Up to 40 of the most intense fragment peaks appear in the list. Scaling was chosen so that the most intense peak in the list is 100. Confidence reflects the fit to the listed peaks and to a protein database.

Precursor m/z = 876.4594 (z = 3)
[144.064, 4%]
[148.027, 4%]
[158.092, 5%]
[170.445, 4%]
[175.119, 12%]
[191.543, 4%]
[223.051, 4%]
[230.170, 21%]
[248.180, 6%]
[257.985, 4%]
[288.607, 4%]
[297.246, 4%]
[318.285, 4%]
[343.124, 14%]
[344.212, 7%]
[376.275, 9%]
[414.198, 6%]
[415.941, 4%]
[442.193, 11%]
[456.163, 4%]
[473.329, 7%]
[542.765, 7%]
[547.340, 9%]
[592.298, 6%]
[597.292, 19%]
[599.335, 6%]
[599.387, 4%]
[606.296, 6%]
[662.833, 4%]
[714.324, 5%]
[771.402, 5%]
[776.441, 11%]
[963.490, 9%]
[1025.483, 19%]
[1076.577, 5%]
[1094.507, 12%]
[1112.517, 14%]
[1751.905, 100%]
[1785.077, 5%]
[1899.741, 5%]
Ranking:
  [TMT6plex]-NPSASHSDSVLVQIDATEGNK[TMT6plex] (very high, 99%)
Mods: a TMT 6/10/11-plex tag on the N-terminus and a TMT 6/10/11-plex tag on K21 | Molecular formula: C105[13C]8H185N29[15N]2O40 | Mass error: -1.5 ppm | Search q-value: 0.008 | From protein: Intermembrane lipid transfer protein VPS13C (Vps13c, Q8BX70) | Location: 2512-2532 | Taxon: Mus musculus | Stretches of unproven order: P2-A4, S5-D8, V12-Q13, D15-E18, G19-N20
Ions assigned:
[144.064, 4%] [?]
[148.027, 4%] [?]
[158.092, 5%] [?]
[170.445, 4%] [?]
[175.119, 12%] [?]
[191.543, 4%] [?]
[223.051, 4%] [?]
[230.170, 21%] [cleaved tag]
[248.180, 6%] [?]
[257.985, 4%] [?]
[288.607, 4%] [?]
[297.246, 4%] [?]
[318.285, 4%] [?]
[343.124, 14%] [?]
[344.212, 7%] [b1]
[376.275, 9%] [y1]
[414.198, 6%] [?]
[415.941, 4%] [?]
[442.193, 11%] [?]
[456.163, 4%] [?]
[473.329, 7%] [?]
[542.765, 7%] [?]
[547.340, 9%] [y3]
[592.298, 6%] [?]
[597.292, 19%] [b10-H2O²⁺]
[599.335, 6%] [b4]
[599.387, 4%] [?]
[606.296, 6%] [b10²⁺]
[662.833, 4%] [b11²⁺]
[714.324, 5%] [?]
[771.402, 5%] [?]
[776.441, 11%] [?]
[963.490, 9%] [y7]
[1025.483, 19%] [b8]
[1076.577, 5%] [y8]
[1094.507, 12%] [b9-H2O]
[1112.517, 14%] [b9]
[1751.905, 100%] [?]
[1785.077, 5%] [?]
[1899.741, 5%] [?]

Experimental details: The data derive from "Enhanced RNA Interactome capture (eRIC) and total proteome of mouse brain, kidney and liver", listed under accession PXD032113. Species: Mus musculus. Ex vivo enhanced RNA interactome capture (eRIC) was used to define the RNA-bound proteomes of mouse brain, kidney and liver, comparing UV-crosslinked organ cryosections with non-crosslinked controls and with the total proteome input. Sample details: strain: C57BL/6J; genotype: wild type. The sample was digested using trypsin. MS used: Orbitrap Fusion Lumos.